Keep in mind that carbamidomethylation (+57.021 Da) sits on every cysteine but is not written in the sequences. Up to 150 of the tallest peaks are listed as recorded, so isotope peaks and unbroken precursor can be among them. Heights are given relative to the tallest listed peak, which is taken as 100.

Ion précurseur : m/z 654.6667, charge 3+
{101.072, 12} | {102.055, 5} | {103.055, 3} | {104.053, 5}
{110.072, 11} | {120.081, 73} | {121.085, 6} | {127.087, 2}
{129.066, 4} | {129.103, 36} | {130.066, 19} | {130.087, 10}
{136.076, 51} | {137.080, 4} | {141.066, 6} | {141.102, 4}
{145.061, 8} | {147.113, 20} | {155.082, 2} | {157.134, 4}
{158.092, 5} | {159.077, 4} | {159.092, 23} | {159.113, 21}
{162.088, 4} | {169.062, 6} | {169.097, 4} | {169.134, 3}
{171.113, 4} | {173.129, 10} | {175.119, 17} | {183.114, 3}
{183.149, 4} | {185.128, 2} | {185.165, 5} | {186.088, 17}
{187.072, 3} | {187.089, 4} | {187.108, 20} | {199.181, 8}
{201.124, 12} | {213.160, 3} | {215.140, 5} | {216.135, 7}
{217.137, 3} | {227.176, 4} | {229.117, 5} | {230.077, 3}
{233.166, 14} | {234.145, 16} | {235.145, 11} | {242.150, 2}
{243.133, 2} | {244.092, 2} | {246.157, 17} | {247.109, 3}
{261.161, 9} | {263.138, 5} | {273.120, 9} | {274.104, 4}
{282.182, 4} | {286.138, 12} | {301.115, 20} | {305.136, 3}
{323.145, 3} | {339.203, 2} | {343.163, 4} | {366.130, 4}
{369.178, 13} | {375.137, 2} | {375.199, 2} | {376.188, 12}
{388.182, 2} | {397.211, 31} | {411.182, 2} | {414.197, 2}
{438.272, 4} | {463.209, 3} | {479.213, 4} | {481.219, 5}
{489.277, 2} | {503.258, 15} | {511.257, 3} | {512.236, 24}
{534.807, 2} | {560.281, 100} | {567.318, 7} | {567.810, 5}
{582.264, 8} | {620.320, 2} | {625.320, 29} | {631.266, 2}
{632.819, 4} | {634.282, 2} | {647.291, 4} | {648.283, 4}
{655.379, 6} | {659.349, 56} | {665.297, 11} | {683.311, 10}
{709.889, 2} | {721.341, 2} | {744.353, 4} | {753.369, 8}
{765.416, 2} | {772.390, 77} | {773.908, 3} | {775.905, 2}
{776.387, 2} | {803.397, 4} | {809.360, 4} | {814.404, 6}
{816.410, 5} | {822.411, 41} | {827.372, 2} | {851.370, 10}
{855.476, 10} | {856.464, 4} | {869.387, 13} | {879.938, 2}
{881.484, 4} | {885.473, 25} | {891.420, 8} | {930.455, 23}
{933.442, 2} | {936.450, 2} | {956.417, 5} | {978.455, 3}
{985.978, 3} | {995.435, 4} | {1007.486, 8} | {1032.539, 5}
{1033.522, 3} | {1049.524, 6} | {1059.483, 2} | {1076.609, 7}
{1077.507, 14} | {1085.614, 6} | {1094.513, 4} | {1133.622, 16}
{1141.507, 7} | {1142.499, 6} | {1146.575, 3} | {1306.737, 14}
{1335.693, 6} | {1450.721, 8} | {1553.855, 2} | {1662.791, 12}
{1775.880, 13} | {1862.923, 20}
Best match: VSLGSKDENFLFLDYSK
Posterior probability: 0.99
Modified residues: none
Elemental formula: C90H136N20O29
Precursor mass error: +0.0 ppm
Matched intensity: 39%
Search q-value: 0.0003
From protein: Glucose-6-phosphate isomerase, glycosomal (PGI, P13377)
Protein positions: 89-105
Measured neutral mass: 1960.978 Da
Peak identities:
y1 147.113
y2 234.145
y3 397.211
y4 512.236
y5 625.320
y6 772.390
y7 885.473
y8 1032.539
y9 1146.575
y13²⁺ 803.397
y14 1662.791
y15 1775.880
y16 1862.923
b2 187.108
b8 816.410
b9 930.455
y1-H2O 129.103
y1-NH3 130.087
y2-H2O 216.135
y15-NH3²⁺ 879.938
b2-H2O 169.097
b3-H2O 282.182
b4-H2O 339.203
a2 159.113
int DYS 366.130
int FLD 376.188
int GSKD 388.182
int LDYS 479.213
imm(E) 102.055
imm(F) 120.081
imm(Y) 136.076
imm(F) isotope 121.085
imm(Y) isotope 137.080

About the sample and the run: Species of origin: Trypanosoma brucei. Recorded for this sample: material: cells; time: bloodstream form. Peptides were produced with trypsin as the protease. Data were collected on Q Exactive. Fragment peaks have been charge-reduced to 1+ wherever their charge could be determined.